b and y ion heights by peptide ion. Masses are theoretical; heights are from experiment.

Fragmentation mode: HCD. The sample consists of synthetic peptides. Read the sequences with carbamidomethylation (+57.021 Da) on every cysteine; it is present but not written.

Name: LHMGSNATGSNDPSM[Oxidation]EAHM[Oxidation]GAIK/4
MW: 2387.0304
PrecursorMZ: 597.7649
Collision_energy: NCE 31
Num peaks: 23
147.113 44 y1
251.150 62 b2
260.197 16 y2
356.166 11 b7^2+
382.191 25 b3
388.255 9 y4
406.690 8 b8^2+
439.212 7 b4
510.236 8 y9^2+
526.244 18 b5
535.291 17 y5
553.752 19 y10^2+
602.278 100 y11^2+
640.287 66 b6
659.792 24 y12^2+
672.350 14 y6
711.324 71 b7
716.813 12 y13^2+
743.387 21 y7
788.840 33 y15^2+
812.372 8 b8
872.429 11 y8
1203.550 11 y11

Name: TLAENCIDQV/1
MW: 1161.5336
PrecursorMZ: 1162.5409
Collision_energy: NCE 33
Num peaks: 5
215.139 87 b2
286.176 100 b3
415.219 59 b4
529.262 95 b5
689.292 80 b6

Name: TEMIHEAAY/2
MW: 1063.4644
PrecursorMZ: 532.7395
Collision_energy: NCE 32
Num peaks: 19
182.081 100 y1
231.098 44 b2
253.118 15 y2
306.644 2 b5^2+
324.155 1 y3
352.174 1 y6^2+
362.138 8 b3
371.165 10 b6^2+
406.684 3 b7^2+
453.198 1 y4
475.222 2 b4
590.257 12 y5
612.281 7 b5
703.341 5 y6
741.324 10 b6
812.361 13 b7
834.381 7 y7
883.398 7 b8
963.424 1 y8

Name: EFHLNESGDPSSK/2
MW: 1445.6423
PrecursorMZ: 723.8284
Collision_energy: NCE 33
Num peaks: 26
147.113 6 y1
234.145 18 y2
277.118 1 b2
321.177 10 y3
414.177 49 b3
418.230 100 y4
515.217 1 b9^2+
527.261 9 b4
533.257 1 y5
563.744 1 b10^2+
585.773 16 y11^2+
590.278 3 y6
641.304 4 b5
659.307 2 y12^2+
677.310 7 y7
770.347 4 b6
806.353 4 y8
857.379 1 b7
914.400 1 b8
920.396 14 y9
1029.427 10 b9
1033.480 10 y10
1126.480 1 b10
1170.539 2 y11
1213.512 1 b11
1300.544 1 b12